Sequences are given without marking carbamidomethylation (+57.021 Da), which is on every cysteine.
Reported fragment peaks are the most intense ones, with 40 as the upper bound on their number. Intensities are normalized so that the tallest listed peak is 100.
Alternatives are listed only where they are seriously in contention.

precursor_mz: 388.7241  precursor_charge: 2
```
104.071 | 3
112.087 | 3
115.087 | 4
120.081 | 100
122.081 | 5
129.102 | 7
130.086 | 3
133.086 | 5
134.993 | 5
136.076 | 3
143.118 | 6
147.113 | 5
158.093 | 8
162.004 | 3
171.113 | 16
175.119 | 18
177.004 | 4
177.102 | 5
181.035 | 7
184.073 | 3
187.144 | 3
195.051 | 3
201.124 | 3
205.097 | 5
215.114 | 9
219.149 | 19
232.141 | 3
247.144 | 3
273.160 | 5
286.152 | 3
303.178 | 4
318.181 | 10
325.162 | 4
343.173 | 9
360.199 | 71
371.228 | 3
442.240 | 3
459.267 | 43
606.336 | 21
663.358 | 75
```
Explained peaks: 175.119 is y_1 | 232.141 is y_2 | 303.178 is y_3 | 360.199 is y_4 | 459.267 is y_5 | 606.336 is y_6 | 663.358 is y_7 | 171.113 is b_2 | 318.181 is b_3 | 158.093 is y_1-NH3 | 215.114 is y_2-NH3 | 286.152 is y_3-NH3 | 343.173 is y_4-NH3 | 442.240 is y_5-NH3 | 143.118 is a_2 | 177.102 is internal GF-CO | 205.097 is internal GF | 219.149 is internal FV-CO | 247.144 is internal FV | 112.087 is immonium R-NH3 | 120.081 is immonium F
Candidates:
1) IGFVGAGR	0.99
Modifications: none
Precursor mass error: -0.5 ppm
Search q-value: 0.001

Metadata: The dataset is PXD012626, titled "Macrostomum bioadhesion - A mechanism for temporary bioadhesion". Taxon: Macrostomum lignano. The sample: strain: DV1. Enzyme used for proteolysis: trypsin. Acquisition: HCD on Q Exactive.